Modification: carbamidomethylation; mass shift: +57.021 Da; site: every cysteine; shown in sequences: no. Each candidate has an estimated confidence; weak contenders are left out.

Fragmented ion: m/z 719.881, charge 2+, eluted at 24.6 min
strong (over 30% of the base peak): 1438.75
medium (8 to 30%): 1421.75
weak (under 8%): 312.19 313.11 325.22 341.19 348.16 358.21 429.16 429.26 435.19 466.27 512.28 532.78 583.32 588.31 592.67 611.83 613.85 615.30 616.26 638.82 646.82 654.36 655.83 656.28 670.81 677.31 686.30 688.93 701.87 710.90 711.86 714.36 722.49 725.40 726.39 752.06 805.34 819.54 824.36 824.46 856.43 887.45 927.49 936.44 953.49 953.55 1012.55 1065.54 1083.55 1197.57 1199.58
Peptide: KLDEEVAAAHLDK - very high, 99%
PTMs: none
Molecular formula: C62H103N17O22
Bond coverage: 10 of 12
Measured neutral mass: 1437.747 Da
Fragment assignments: [(512.28, "y4"), (532.78, "b10^2"), (583.32, "y5"), (615.30, "b5"), (646.82, "b12^2"), (654.36, "y6"), (655.83, "y12^2"), (714.36, "b6"), (725.40, "y7"), (824.46, "y8"), (856.43, "b8"), (927.49, "b9"), (953.49, "y9"), (1065.54, "y10-NH3"), (1197.57, "y11"), (1438.75, "precursor")]

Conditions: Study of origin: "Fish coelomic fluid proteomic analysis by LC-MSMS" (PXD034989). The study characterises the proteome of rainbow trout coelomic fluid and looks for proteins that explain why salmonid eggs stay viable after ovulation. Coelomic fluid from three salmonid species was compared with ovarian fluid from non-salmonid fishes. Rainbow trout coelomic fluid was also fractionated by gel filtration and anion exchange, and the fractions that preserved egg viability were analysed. Proteins were cut into peptides with trypsin. Note that the instrument was timsTOF Pro.